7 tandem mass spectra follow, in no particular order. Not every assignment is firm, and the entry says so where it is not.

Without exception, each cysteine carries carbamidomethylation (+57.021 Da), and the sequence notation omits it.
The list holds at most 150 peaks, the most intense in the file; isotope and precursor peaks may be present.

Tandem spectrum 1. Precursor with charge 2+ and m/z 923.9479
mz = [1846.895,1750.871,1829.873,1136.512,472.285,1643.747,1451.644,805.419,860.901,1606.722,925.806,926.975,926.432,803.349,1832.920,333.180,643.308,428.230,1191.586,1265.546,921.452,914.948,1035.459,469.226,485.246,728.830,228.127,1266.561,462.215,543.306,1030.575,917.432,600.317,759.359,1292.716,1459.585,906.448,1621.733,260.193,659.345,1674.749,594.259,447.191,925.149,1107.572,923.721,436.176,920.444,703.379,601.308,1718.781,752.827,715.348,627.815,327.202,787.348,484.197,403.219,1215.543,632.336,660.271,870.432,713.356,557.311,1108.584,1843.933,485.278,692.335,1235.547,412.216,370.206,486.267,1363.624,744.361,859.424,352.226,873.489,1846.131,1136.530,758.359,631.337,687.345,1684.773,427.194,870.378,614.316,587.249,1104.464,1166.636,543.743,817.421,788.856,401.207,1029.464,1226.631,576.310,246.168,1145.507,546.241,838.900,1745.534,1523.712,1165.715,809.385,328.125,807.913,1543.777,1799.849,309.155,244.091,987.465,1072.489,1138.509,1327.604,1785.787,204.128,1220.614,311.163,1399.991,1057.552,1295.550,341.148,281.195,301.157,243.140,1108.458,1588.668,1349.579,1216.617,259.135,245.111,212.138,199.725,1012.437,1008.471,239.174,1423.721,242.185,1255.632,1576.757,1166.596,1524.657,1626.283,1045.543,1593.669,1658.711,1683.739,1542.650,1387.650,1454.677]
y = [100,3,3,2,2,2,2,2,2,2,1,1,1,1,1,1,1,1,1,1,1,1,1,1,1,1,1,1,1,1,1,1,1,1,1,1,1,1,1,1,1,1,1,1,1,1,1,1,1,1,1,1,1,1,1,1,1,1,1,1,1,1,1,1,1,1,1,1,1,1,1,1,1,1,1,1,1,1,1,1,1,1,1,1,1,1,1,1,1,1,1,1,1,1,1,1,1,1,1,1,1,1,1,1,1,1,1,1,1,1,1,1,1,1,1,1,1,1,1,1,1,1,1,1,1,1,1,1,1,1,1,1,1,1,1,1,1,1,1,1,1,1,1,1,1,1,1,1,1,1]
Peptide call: KLQDFASTIEVMEEGK and a sodium ion in place of a proton (+21.982 Da), position not fixed by the fragments, 0.40
Fragment ions: 333.18 [y3], 462.22 [y4], 692.34 [y6], 1215.54 [y11], 803.35 [y14++], 1718.78 [y15], 242.19 [b2], 485.28 [b4], 632.34 [b5], 703.38 [b6], 627.82 [b11++], 1643.75 [b14], 1588.67 [y14-NH3], 1683.74 [b15-NH3], 914.95 [precursor-H2O++], 1846.90 [precursor]

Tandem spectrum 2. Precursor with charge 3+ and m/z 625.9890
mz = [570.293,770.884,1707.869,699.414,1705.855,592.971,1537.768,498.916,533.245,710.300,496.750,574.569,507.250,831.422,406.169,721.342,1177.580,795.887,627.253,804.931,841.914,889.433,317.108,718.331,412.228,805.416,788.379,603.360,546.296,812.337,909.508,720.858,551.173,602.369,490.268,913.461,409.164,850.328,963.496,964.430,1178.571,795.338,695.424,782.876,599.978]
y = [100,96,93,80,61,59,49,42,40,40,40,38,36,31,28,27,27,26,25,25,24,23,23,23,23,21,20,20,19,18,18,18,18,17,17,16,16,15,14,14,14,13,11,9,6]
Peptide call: unassigned

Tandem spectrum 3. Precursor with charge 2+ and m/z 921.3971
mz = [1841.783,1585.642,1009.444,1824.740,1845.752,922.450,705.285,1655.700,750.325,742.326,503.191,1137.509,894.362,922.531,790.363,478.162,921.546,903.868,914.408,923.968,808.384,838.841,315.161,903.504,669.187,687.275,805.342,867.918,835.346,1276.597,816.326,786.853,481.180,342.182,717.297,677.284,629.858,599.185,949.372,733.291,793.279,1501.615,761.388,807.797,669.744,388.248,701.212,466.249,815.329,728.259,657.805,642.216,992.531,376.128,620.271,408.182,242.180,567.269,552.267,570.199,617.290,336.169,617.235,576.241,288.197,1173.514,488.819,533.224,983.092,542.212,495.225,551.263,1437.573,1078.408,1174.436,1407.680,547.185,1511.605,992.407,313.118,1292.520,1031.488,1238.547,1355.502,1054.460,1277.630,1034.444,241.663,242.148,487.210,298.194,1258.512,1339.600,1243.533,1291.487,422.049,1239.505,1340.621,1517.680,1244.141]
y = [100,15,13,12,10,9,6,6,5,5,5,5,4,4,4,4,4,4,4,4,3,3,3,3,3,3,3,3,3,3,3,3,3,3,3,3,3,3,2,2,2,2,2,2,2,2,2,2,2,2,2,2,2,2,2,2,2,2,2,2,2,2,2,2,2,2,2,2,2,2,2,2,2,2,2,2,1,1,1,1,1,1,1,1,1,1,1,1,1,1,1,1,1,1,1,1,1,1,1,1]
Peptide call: GEGVCTTQN(deam)SQQCMLK, 0.40; GEGVCTTQNSQQ(deam)CMLK, 0.25; GEGVCTTQNSQ(deam)QCMLK, 0.15
Fragment ions under the best match: 551.26 [y4], 1009.44 [y8], 1137.51 [y9], 1238.55 [y10], 1339.60 [y11], 750.33 [y12++], 1655.70 [y14], 503.19 [b5], 705.29 [b7], 790.36 [y6-NH3], 992.41 [y8-NH3], 687.28 [b7-H2O], 815.33 [b8-H2O], 816.33 [b8-NH3], 1841.78 [precursor]

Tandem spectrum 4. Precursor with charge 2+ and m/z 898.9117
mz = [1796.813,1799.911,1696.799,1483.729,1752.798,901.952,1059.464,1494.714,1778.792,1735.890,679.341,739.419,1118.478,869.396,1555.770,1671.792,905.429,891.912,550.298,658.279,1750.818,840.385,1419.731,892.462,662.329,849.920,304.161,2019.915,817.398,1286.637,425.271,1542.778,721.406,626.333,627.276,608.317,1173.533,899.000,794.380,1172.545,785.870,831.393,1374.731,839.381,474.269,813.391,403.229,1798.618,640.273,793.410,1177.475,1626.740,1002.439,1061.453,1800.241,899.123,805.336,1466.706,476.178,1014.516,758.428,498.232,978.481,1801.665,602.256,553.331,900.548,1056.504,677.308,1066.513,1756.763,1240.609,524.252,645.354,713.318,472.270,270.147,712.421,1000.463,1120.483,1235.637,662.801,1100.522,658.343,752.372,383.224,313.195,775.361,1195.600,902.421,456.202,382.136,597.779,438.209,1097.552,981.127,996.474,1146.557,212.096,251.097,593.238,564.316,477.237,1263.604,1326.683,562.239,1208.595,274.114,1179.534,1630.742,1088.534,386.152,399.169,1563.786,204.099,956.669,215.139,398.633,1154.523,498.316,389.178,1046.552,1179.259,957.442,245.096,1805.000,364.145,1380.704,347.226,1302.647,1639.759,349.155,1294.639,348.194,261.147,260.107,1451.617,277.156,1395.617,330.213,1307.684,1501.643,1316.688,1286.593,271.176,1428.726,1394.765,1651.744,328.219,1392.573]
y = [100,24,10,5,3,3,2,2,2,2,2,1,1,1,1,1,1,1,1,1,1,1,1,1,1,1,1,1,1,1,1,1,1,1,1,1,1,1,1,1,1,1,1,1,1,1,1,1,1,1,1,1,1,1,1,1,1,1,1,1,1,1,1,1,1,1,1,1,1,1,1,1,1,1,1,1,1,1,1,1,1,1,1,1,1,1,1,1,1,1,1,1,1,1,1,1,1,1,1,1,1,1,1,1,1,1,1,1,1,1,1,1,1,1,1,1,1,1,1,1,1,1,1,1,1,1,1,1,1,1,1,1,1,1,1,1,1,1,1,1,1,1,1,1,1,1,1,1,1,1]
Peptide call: TFVQENVYDEFVER with a sodium ion in place of a proton (+21.982 Da) (unlocalised), 0.40
Fragment ions: 304.16 [y2], 403.23 [y3], 550.30 [y4], 679.34 [y5], 794.38 [y6], 957.44 [y7], 1056.50 [y8], 348.19 [b3], 627.28 [b5], 840.39 [b7], 1118.48 [b9], 839.38 [y13-H2O++], 1796.81 [precursor]

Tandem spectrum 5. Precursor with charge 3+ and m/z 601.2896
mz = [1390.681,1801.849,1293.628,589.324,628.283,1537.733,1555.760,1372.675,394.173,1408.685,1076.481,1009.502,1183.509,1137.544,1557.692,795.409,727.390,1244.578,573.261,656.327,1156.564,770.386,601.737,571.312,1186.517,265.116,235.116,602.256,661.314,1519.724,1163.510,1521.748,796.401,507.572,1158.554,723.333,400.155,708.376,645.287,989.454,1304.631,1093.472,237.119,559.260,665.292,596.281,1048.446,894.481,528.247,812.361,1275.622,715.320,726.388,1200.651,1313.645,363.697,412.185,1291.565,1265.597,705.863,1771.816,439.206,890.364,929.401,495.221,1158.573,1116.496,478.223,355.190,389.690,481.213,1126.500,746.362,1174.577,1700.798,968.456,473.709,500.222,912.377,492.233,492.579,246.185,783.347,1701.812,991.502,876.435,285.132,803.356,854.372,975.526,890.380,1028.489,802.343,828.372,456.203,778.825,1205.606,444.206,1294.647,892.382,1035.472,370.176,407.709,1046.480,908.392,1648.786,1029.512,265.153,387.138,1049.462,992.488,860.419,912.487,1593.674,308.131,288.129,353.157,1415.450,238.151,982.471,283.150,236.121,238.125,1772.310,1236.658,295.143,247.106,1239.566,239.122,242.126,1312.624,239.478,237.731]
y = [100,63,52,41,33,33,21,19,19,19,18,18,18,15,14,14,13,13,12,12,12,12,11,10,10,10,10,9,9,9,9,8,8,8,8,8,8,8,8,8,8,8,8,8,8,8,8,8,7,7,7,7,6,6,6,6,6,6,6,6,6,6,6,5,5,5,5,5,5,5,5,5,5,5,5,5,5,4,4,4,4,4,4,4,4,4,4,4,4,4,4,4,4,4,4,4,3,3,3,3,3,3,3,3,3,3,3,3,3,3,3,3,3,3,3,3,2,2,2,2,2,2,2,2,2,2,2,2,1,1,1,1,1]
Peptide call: unassigned

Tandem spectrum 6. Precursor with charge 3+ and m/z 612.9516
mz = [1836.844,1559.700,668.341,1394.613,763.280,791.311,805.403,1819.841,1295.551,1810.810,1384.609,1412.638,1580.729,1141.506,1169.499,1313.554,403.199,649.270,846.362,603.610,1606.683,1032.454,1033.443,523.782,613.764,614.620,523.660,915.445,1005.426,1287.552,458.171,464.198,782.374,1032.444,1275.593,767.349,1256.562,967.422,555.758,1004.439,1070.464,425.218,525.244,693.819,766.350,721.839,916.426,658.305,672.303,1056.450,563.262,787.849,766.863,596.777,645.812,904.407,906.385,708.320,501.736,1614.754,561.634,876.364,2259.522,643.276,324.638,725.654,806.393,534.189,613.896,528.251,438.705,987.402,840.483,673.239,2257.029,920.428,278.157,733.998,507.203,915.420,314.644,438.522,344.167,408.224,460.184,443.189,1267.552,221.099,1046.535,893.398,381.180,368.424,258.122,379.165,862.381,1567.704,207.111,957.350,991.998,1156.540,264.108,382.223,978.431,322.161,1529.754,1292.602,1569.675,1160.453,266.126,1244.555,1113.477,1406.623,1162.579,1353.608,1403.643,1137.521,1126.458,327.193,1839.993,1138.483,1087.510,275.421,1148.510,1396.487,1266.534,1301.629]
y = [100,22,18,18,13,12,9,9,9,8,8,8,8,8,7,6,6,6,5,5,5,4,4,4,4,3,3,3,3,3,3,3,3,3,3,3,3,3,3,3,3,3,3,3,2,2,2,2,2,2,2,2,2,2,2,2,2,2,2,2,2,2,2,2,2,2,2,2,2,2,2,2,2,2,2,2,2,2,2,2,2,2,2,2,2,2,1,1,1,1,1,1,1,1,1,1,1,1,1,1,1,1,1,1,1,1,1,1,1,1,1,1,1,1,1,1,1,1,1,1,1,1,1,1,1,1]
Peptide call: MKGETM(ox)D(-h2o)LQHGSVFMK, 0.50; MKGET(-h2o)M(ox)DLQHGSVFMK, 0.20; M(ox)KGETMD(-h2o)LQHGSVFMK, 0.10; MKGE(-h2o)TM(ox)DLQHGSVFMK, 0.10
Fragment ions under the best match: 278.16 [y2], 425.22 [y3], 668.34 [y6], 805.40 [y7], 403.20 [y7++], 1046.54 [y9], 523.78 [y9++], 645.81 [y11++], 791.31 [b7], 904.41 [b8], 1032.44 [b9], 1169.50 [b10], 1313.55 [b12], 1412.64 [b13], 1559.70 [b14], 915.45 [y8-H2O], 916.43 [y8-NH3], 1295.55 [b12-H2O], 1394.61 [b13-H2O], 1141.51 [a10], 1836.84 [precursor]

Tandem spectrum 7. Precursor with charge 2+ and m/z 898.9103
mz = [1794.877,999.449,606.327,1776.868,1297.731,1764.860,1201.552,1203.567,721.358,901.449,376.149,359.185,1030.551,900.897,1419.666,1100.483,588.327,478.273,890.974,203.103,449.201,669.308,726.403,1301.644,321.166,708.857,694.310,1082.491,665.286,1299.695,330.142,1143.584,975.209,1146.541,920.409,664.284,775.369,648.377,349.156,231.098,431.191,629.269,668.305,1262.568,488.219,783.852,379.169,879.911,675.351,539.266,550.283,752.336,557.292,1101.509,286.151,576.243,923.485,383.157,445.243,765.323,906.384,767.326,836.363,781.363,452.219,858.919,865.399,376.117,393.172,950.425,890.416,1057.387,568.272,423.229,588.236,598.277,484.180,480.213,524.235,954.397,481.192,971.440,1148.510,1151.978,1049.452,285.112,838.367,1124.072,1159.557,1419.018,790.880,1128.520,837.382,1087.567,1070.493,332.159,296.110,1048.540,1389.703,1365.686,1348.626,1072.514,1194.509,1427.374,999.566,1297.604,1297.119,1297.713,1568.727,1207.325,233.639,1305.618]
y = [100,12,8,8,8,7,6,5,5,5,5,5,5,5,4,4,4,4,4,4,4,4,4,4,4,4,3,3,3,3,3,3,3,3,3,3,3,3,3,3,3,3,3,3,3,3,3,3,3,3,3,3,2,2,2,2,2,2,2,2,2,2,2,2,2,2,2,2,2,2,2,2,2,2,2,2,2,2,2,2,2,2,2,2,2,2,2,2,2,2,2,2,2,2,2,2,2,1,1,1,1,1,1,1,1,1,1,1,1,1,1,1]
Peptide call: TEFAFTTYDN(deam)QSIMK, 0.98
Calculated mass: 1795.7975 Da
Precursor mass error: +4.8 ppm
Backbone bonds with an ion: 9 of 14
Fragment ions: 478.27 [y4], 606.33 [y5], 721.36 [y6], 999.45 [y8], 1100.48 [y9], 1201.55 [y10], 1348.63 [y11], 1419.67 [y12], 783.85 [y13++], 231.10 [b2], 449.20 [b4], 588.33 [y5-H2O], 1082.49 [y9-H2O], 431.19 [b4-H2O], 203.10 [a2]

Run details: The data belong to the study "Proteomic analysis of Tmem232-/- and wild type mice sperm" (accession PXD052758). Sampled organism(s): Mus musculus. The proteins had been digested by trypsin. Acquired on timsTOF Pro. The software merged each recognised isotope cluster into one peak at charge 1.